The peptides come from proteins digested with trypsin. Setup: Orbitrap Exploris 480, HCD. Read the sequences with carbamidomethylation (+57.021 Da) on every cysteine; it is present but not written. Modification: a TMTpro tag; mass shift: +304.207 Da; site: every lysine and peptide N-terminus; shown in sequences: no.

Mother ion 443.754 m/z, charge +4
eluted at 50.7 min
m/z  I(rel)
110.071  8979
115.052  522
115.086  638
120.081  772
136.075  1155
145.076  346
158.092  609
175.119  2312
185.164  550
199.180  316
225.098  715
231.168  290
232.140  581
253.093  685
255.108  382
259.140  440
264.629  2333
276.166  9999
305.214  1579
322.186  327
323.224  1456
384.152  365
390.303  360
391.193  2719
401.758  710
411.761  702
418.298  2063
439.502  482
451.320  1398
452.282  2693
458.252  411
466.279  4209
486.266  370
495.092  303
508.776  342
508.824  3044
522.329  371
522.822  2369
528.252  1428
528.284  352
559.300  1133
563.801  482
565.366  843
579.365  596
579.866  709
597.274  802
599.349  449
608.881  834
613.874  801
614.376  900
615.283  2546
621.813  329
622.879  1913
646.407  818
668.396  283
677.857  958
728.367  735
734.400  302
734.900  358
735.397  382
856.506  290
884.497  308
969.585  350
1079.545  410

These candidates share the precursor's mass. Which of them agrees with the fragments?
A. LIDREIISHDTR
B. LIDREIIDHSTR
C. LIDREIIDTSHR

Option: A; peptide: LIDREIISHDTR. Matched b and y ions by option: 16 for A, 12 for B and 11 for C.

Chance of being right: 99%
Interpreted peaks: 276.166 [y2]; 110.071 [imm. H]; 466.279 [b5^2+]; 391.193 [y3]; 615.283 [y5]; 522.822 [b6^2+]; 264.629 [y4^2+]; 175.119 [y1]; 418.298 [b1]; 622.879 [b8^2+]; 305.214 [cleaved tag]; 528.252 [y4]; 677.857 [y11^2+]; 614.376 [b8-18^2+ iso1]; 646.407 [b3]; 597.274 [y5-18]; 613.874 [b8-18^2+]; 728.367 [y6]; 225.098 [internal-SH]; 401.758 [b4^2+]; 579.866 [b7^2+ iso1]; 253.093 [internal-HD]; 158.092 [y1-17]; 579.365 [b7^2+]; 439.502 [parent-17^4+]; 563.801 [y9^2+]; 259.140 [y2-17]; 390.303 [a1]